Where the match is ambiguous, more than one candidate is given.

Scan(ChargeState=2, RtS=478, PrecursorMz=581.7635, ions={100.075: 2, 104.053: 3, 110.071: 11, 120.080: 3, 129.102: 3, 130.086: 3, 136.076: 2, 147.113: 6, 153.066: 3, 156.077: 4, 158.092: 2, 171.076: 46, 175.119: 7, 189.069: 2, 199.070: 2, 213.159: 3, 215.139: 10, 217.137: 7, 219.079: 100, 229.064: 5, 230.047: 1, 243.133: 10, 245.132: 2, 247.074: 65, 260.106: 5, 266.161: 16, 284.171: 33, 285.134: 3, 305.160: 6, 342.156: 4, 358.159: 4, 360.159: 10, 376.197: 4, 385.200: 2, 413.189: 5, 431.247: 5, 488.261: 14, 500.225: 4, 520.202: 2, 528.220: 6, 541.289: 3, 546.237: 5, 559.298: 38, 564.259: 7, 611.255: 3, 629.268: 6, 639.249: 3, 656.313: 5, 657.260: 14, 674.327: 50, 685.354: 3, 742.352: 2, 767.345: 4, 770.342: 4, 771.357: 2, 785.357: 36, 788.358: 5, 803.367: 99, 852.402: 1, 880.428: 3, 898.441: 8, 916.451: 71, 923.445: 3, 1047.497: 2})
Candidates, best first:
1) DMIEDAGFHK (0.99)
PTMs: none; Molecular formula: C50H75N13O17S; Theoretical neutral mass: 1161.5125 Da; Precursor error: -0.0 ppm; Matched intensity: 79%; Backbone bonds with an ion: 8 of 9; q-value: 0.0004; Order not fixed by the main ion series: G7-F8
Annotated peaks:
  147.113 y1
  284.171 y2
  488.261 y4
  559.298 y5
  674.327 y6
  803.367 y7
  916.451 y8
  1047.497 y9
  247.074 b2
  360.159 b3
  129.102 y1-H2O
  130.086 y1-NH3
  266.161 y2-H2O
  656.313 y6-H2O
  785.357 y7-H2O
  898.441 y8-H2O
  229.064 b2-H2O
  657.260 b6-H2O
  219.079 a2
  215.139 internal-IE-CO
  217.137 internal-MI-CO
  243.133 internal-IE
  245.132 internal-MI
  285.134 internal-FH
  342.156 internal-GFH
  358.159 internal-IED
  104.053 imm M
  110.071 imm H
  120.080 imm F

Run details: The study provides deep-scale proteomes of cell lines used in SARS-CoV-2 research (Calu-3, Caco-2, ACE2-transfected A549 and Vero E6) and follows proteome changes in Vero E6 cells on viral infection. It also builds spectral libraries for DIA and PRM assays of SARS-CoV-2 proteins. The digest was prepared with trypsin. The spectra were recorded on Orbitrap Fusion Lumos.